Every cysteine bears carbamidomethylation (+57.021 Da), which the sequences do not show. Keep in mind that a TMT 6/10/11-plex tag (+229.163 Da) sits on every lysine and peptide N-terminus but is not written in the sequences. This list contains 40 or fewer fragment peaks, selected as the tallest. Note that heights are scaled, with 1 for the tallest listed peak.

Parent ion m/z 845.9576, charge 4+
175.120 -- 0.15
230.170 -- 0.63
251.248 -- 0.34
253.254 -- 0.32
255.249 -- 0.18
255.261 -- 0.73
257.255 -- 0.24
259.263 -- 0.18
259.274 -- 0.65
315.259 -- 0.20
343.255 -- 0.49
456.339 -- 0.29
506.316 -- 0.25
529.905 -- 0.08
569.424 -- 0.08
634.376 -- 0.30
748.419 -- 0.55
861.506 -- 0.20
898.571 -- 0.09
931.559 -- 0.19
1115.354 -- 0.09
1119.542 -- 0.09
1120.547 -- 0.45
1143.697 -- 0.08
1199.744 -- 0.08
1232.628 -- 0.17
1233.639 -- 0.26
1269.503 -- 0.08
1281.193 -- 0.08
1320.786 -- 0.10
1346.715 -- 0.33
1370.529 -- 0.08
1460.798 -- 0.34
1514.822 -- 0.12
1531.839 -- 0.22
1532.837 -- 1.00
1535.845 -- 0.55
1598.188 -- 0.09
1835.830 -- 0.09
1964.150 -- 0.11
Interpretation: IYQNIQDGSLDLNAAESGVQHKPATPR
Est. probability: 90%
Could also be: none
Modified residues: only the fixed ones
Chemical formula: C141[13C]8H240N40[15N]2O47
Monoisotopic mass: 3379.7890 Da
Precursor mass error: +3.6 ppm
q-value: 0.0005
Organism: Mytilus galloprovincialis
Interpreted peaks:
175.120 -- 0.15 y1+
230.170 -- 0.63 cleaved tag
251.248 -- 0.34 none
253.254 -- 0.32 none
255.249 -- 0.18 none
255.261 -- 0.73 none
257.255 -- 0.24 none
259.263 -- 0.18 none
259.274 -- 0.65 none
315.259 -- 0.20 a1+
343.255 -- 0.49 b1+
456.339 -- 0.29 none
506.316 -- 0.25 b2+
529.905 -- 0.08 none
569.424 -- 0.08 none
634.376 -- 0.30 b3+
748.419 -- 0.55 b4+
861.506 -- 0.20 b5+
898.571 -- 0.09 y6+
931.559 -- 0.19 none
1115.354 -- 0.09 none
1119.542 -- 0.09 none
1120.547 -- 0.45 none
1143.697 -- 0.08 none
1199.744 -- 0.08 none
1232.628 -- 0.17 none
1233.639 -- 0.26 none
1269.503 -- 0.08 none
1281.193 -- 0.08 none
1320.786 -- 0.10 none
1346.715 -- 0.33 none
1370.529 -- 0.08 none
1460.798 -- 0.34 none
1514.822 -- 0.12 none
1531.839 -- 0.22 none
1532.837 -- 1.00 none
1535.845 -- 0.55 y12+
1598.188 -- 0.09 none
1835.830 -- 0.09 none
1964.150 -- 0.11 none

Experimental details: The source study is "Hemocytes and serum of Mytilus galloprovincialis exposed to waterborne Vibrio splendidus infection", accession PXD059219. The biological source of the sample is Mytilus galloprovincialis. Mediterranean mussels were challenged with waterborne Vibrio splendidus for 24 hours and hemolymph proteomes were compared with unchallenged controls. Hemocytes and serum were analysed separately, each as a TMT 10-plex of 5 control and 5 infected pools, fractionated into 8 high-pH fractions. Protease for the digest: trypsin. Mass spectrometer used: LTQ Orbitrap Elite.